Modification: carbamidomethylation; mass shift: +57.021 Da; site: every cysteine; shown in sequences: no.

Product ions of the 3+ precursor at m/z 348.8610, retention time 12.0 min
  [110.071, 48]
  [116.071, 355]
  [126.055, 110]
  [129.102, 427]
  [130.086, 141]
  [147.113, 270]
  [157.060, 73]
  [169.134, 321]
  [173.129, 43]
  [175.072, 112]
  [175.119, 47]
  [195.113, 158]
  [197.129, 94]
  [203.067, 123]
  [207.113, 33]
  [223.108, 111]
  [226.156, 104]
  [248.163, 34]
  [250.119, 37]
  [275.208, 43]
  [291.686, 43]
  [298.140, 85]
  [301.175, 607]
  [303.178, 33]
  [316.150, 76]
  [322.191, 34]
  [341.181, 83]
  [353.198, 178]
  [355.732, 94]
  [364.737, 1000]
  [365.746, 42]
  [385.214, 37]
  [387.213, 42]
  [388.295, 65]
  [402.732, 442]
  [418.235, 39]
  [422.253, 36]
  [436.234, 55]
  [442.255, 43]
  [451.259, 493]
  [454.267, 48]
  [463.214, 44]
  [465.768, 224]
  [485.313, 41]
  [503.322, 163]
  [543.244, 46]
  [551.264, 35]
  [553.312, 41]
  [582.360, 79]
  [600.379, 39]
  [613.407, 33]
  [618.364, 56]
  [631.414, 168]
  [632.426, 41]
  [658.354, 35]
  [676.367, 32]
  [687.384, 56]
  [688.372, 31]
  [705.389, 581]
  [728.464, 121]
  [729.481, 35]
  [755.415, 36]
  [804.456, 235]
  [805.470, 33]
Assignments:
m/z 147.113: y1
m/z 248.163: y2
m/z 705.389: y6
m/z 353.198: y6^2
m/z 804.456: y7
m/z 402.732: y7^2
m/z 451.259: y8^2
m/z 301.175: y8^3
m/z 129.102: y1-H2O
m/z 130.086: y1-NH3
m/z 687.384: y6-H2O
m/z 442.255: y8-H2O^2
m/z 223.108: b2-H2O
m/z 116.071: a1
Possible sequences:
1. (ac)-TPVSDRVTK (confidence 0.99)
Modified residues: acetylation on the N-terminus
Matched intensity: 47%
Bonds covered: 5 of 8
Neutral mass: 1043.561 Da

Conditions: Sample source (organism): Homo sapiens. Protease used: trypsin. Spectra were acquired by HCD fragmentation.